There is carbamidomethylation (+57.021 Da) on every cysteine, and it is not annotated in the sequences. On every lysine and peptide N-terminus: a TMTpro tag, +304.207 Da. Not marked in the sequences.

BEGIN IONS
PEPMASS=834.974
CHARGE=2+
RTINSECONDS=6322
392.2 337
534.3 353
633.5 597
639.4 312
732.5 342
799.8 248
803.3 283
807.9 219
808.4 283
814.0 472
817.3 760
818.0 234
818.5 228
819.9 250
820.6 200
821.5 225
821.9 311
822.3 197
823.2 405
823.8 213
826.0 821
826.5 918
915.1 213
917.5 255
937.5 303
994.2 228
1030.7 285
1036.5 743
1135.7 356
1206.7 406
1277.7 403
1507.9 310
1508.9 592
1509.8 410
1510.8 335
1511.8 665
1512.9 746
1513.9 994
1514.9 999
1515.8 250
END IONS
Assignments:
639.4	y5
937.5	y8 +NAI
1036.5	y9 +V
1135.7	y10 +V
1206.7	y11 +A
1277.7	y12 +A
392.2	b1 +S
534.3	b3 +AA
633.5	b4 +V
732.5	b5 +V
917.5	b7 +NA
1030.7	b8 +I
826.0	parent-H2O^2
ID: SAAVVNAIGLYMR, probability 99%
Formula: C68[13C]7H126N18[15N]2O20S | Calculated mass: 1667.9354 Da | Explained intensity: 33% | Observed mass: 1667.933 Da | Stretches of unproven order: N6-A7, G9-R13

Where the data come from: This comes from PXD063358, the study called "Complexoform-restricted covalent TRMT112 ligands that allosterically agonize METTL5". In terms of species, the sample is from Homo sapiens. Experimental condition: strain: Ramos; material: cells; extract: streptavidin enrichment of probe-labelled proteins (protein-directed ABPP); method: TMT multiplex, MS3, Orbitrap; multiplexed conditions: DMSO or competitors FWG-1A, FWG-1B, FWG-2A, FWG-2B (50 µM, 3 h) followed by alkyne probes FWG-3A, FWG-3B, FWG-4A, FWG-4B (10 µM, 1 h); fraction: 01. Peptides were produced with trypsin as the protease. Fragmentation mode: CID. The fragment scans are low resolution (about ±0.5 m/z).